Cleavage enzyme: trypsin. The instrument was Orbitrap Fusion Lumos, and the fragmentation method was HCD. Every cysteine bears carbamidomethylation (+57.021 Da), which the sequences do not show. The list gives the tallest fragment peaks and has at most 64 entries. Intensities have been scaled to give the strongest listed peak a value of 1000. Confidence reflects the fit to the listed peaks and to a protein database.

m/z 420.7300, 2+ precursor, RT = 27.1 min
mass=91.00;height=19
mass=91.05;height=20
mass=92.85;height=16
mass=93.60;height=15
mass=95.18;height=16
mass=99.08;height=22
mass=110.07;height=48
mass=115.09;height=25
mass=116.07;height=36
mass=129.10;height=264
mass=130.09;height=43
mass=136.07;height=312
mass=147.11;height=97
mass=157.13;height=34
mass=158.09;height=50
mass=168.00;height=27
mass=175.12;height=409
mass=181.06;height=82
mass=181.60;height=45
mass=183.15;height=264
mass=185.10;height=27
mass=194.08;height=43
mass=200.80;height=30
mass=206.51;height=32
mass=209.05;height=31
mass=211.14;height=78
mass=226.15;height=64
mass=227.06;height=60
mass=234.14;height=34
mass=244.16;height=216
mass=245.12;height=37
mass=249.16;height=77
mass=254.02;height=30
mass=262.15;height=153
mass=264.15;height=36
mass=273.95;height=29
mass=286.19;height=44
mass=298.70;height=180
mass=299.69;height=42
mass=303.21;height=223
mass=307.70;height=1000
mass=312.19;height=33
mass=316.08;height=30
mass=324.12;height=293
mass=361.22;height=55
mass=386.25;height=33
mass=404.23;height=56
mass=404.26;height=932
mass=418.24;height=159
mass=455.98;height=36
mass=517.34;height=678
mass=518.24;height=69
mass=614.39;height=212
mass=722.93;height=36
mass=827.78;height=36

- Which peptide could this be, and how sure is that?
    [Gln->pyro-Glu]-QDPLTKR (99%)

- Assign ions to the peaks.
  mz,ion
158.09,y1-17
175.12,y1
183.15,internal PL-28
209.05,b2-18
211.14,internal PL
227.06,b2
286.19,y2-17
298.70,y5-18^2
303.21,y2
307.70,y5^2
312.19,internal PLT
324.12,b3
386.25,y3-18
404.26,y3
517.34,y4
614.39,y5

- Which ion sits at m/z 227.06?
  m/z 227.06 = b2; the first 2 residues (QD), charge 1+.